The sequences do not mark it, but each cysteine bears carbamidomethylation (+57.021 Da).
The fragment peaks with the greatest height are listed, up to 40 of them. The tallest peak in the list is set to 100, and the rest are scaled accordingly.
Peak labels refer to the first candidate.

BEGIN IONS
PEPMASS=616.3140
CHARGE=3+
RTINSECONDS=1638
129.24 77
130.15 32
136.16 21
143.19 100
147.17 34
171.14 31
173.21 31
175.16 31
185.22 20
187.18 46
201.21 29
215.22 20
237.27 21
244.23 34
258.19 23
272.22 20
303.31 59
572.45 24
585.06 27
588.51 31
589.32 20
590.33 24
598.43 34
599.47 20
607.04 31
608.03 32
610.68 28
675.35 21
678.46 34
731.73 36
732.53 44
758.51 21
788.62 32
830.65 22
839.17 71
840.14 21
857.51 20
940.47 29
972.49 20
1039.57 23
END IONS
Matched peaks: 175.16 = y1 +R | 303.31 = y2 +K | 940.47 = y7 | 1039.57 = y8 +V | 731.73 = y12++ | 788.62 = y13++ +I | 839.17 = y14++ +T | 171.14 = b2 +GI | 272.22 = b3 +T | 143.19 = a2 | 244.23 = a3 | 572.45 = a6 | 610.68 = precursor-H2O+++ | 136.16 = imm. Y
Peptide call: GITINTAHVEYETDKR - 99%
Matched intensity: 42% | Cleavages seen: 7 of 15 | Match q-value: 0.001 | Residues whose order the peaks leave open: G1-I2, N5-H8, E10-D14

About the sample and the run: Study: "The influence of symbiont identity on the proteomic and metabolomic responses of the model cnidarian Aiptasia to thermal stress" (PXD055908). This sample is of Exaiptasia diaphana origin. Experimental condition: material: host tissue fraction (symbionts removed). Proteins were cut into peptides with trypsin. Fragment spectra were generated by HCD and measured on Orbitrap Fusion Lumos. Fragment tolerance: 0.5 m/z.